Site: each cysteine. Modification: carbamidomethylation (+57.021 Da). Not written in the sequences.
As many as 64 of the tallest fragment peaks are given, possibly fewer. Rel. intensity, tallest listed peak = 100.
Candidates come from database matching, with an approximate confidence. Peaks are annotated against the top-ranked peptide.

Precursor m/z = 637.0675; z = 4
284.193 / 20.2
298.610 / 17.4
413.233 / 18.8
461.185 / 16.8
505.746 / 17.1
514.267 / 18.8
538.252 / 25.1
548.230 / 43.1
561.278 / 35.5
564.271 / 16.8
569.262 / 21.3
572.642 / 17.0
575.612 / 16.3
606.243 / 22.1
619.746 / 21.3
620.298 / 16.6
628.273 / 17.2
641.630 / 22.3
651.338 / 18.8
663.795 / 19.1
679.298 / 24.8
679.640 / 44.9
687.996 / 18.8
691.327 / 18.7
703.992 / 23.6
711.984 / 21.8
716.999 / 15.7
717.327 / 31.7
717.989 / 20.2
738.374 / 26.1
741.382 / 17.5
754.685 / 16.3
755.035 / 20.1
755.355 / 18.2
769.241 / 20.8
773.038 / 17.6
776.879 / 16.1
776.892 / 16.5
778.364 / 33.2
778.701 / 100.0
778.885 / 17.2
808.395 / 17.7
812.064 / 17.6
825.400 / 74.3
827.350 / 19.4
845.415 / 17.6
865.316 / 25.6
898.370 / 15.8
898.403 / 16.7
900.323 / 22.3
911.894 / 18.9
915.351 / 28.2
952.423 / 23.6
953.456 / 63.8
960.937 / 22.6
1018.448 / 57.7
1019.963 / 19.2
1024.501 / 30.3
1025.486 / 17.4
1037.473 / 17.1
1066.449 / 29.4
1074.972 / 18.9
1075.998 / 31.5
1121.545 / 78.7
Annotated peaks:
538.252 → y4
651.338 → y5 +L
738.374 → y6 +S
825.400 → y7 +S
953.456 → y8 +Q
1024.501 → y9 +A
1121.545 → y10 +P
561.278 → y10^2
776.879 → y14^2
845.415 → y15^2 +H
960.937 → y17^2 +CA
1018.448 → y18^2 +D
679.298 → y18^3
1074.972 → y19^2 +L
716.999 → y19^3
754.685 → y20^3 +L
778.364 → y21^3 +A
284.193 → b3 +LVA
808.395 → y7-17
952.423 → y17-17^2
413.233 → internal ALLD
717.327 → y19^3 13C
Best candidate: LVALLDCAHDSTKPAQSSLYEAR
Probability: 99%
PTMs: only the fixed ones
Molecular formula: C109H177N31O37S
Calculated mass: 2544.2642 Da
Precursor mass error: -9.2 ppm
Bond coverage: 14 of 22
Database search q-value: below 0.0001

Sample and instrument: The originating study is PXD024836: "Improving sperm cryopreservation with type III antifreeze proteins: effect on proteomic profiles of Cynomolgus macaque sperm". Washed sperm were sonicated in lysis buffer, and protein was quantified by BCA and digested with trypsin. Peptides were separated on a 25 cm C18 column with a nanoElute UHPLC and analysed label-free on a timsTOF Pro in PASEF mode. Conditions of this sample: organism: Macaca fascicularis; material: sperm. Protein cleavage by trypsin. Spectra were acquired on timsTOF Pro.